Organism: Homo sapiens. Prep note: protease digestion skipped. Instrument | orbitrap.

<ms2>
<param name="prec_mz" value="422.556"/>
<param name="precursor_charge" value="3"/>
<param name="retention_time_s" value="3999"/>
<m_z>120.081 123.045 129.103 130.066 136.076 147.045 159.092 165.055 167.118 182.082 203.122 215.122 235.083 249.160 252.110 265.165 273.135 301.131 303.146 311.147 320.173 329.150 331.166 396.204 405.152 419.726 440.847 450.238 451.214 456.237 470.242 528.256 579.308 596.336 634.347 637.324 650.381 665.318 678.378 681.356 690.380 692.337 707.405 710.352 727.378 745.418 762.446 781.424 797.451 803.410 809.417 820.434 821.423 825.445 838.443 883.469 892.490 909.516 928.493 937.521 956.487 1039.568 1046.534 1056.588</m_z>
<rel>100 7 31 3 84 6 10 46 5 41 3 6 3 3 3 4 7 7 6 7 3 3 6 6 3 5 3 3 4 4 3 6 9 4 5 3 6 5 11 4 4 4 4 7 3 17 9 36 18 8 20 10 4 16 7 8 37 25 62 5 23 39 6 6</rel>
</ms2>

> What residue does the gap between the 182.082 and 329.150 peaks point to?
The residue mass of phenylalanine (F) is 147.068, which matches the gap of 147.068.

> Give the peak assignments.
  120.081 F immonium
  136.076 Y immonium
  182.082 y(1)
  329.150 y(2)
  419.726 b(6)++
  451.214 internal MYR
  579.308 b(4)
  690.380 b(5)-NH3
  707.405 b(5)
  820.434 b(6)-H2O
  821.423 b(6)-NH3
  838.443 b(6)
  909.516 a(7)
  937.521 b(7)

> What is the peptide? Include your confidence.
KMYRKMVFY (99%)

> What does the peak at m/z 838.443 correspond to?
m/z 838.443 is labelled b(6), which refers to the first 6 residues (KMYRKM), charge 1+.